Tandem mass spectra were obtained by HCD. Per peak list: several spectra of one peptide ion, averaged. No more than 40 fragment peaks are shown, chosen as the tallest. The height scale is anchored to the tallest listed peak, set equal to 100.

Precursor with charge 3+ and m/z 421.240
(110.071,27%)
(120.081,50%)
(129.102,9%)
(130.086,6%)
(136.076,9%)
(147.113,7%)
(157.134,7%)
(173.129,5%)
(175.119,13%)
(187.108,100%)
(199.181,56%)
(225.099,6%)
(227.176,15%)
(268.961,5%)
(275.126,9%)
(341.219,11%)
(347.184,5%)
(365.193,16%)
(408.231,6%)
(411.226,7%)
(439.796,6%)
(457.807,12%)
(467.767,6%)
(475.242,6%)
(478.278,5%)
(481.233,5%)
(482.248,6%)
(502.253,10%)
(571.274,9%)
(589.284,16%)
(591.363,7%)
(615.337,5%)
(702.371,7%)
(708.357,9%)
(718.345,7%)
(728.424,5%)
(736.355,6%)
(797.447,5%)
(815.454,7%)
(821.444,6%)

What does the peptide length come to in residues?
Its length is 11 residues.

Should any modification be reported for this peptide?
None to report.

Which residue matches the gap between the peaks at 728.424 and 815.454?
For a gap of 87.030, the match is serine (S), with residue mass 87.032.

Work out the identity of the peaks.
187.108 is y_2 | 227.176 is b_2 | 341.219 is b_3 | 591.363 is b_5 | 728.424 is b_6 | 815.454 is b_7 | 408.231 is b_7 2+ | 797.447 is b_7-H2O | 199.181 is a_2 | 225.099 is int HS | 275.126 is int HH | 365.193 is int NIH | 475.242 is int IHHS | 478.278 is int INIH | 502.253 is int NIHH | 110.071 is imm H | 120.081 is imm F

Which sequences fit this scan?
IINIHHSFLPA (near certain)

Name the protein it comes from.
Formyltetrahydrofolate deformylase (purU, P37051), residues 185 to 195.

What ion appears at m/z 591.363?
m/z 591.363 corresponds to b_5, i.e. the first 5 residues (IINIH), charge 1+.

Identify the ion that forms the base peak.
The peak at m/z 187.108 belongs to y_2, i.e. the last 2 residues (PA), charge 1+.

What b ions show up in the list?
b2, b3, b5, b6 and b7.